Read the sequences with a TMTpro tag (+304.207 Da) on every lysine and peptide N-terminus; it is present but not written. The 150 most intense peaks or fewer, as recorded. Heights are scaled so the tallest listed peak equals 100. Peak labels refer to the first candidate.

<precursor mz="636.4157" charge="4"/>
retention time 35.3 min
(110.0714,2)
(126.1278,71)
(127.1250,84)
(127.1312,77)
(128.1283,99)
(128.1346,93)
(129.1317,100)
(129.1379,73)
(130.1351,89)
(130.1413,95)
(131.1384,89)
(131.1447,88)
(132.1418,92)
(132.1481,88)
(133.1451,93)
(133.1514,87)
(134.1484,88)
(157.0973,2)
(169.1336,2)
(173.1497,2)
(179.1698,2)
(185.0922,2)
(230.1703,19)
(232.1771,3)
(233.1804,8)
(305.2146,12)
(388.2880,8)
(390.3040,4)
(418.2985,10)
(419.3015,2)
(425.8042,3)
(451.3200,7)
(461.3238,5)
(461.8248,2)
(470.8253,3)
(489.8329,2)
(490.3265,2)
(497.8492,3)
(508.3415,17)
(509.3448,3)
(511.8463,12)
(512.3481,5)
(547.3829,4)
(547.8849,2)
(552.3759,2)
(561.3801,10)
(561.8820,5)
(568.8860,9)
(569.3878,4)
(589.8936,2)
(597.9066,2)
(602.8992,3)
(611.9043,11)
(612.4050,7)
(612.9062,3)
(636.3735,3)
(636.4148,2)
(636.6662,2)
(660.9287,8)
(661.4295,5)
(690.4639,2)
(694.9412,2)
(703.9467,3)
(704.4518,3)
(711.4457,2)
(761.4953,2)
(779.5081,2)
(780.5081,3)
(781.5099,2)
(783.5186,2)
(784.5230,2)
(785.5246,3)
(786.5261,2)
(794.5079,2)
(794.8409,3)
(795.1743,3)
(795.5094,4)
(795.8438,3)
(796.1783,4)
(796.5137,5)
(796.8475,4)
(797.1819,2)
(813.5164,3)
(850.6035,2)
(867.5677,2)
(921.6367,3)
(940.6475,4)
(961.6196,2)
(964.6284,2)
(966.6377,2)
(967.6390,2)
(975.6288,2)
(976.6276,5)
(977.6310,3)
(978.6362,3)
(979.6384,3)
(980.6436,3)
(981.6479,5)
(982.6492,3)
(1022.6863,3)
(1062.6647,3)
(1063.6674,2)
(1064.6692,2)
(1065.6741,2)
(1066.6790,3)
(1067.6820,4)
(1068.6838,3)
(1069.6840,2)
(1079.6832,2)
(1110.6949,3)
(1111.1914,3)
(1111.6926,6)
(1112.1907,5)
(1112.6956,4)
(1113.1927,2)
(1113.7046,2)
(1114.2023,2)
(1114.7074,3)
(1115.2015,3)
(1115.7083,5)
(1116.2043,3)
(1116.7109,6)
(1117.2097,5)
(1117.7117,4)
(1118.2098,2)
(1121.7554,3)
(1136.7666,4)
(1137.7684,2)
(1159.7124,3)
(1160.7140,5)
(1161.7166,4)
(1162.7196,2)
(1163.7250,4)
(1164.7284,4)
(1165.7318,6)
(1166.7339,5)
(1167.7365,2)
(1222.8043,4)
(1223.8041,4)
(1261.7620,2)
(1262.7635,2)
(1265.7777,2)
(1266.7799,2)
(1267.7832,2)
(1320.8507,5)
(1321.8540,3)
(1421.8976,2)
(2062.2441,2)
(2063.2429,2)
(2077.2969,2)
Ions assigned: 126.13 is reporter, 127.13 is reporter, 127.13 is reporter, 128.13 is reporter, 128.13 is reporter, 129.13 is reporter, 129.14 is reporter, 130.14 is reporter, 130.14 is reporter, 131.14 is reporter, 131.14 is reporter, 132.14 is reporter, 132.15 is reporter, 133.15 is reporter, 133.15 is reporter, 134.15 is reporter, 157.10 is int PS-CO, 185.09 is int PS, 305.21 is tag ion, 390.30 is a(1), 418.30 is b(1), 419.30 is b(1) isotope, 425.80 is b(2)++, 451.32 is y(1), 461.32 is b(3)++, 461.82 is b(3)++ isotope, 470.83 is y(3)++, 508.34 is y(2), 509.34 is y(2) isotope, 511.85 is b(4)++, 512.35 is b(4)++ isotope, 552.38 is b(5)-H2O++, 561.38 is b(5)++, 561.88 is b(5)++ isotope, 568.89 is y(5)++, 569.39 is y(5)++ isotope, 602.90 is b(6)-H2O++, 611.90 is b(6)++, 612.41 is b(6)++ isotope, 612.91 is b(6)++ 2nd isotope, 636.41 is precursor++++, 636.67 is precursor++++ isotope, 660.93 is y(7)++, 661.43 is y(7)++ isotope, 694.94 is b(8)-H2O++, 703.95 is b(8)++, 704.45 is b(8)++ isotope, 711.45 is y(8)++, 813.52 is int PSPVK, 850.60 is b(2), 921.64 is b(3), 940.65 is y(3), 1022.69 is b(4), 1121.76 is b(5), 1136.77 is y(5), 1137.77 is y(5) isotope, 1222.80 is b(6), 1223.80 is b(6) isotope, 1320.85 is y(7), 1321.85 is y(7) isotope, 1421.90 is y(8)
Peptide: LKATVTPSPVKGK
Match confidence: confident
Alternative assignments: none close
Mods: only the fixed ones
Elemental formula: C92[13C]28H208N20[15N]8O29
Precursor mass error: -1.1 ppm
Matched intensity: 85%
Backbone bonds with an ion: 10 of 12
From protein: Nuclear ubiquitous casein and cyclin-dependent kinase substrate 1 (NUCKS1, Q9H1E3)
Organism: Homo sapiens
Precursor neutral mass: 2541.634 Da
Residues the ladder does not order: P7-S8, P9-V10

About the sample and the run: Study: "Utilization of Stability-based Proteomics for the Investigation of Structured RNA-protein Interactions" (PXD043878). Sample origin: Homo sapiens. Sample details: strain: LNCaP; material: nuclear lysate. Digestion protease: trypsin. Instrument: Orbitrap Exploris 480 (fragmentation by HCD).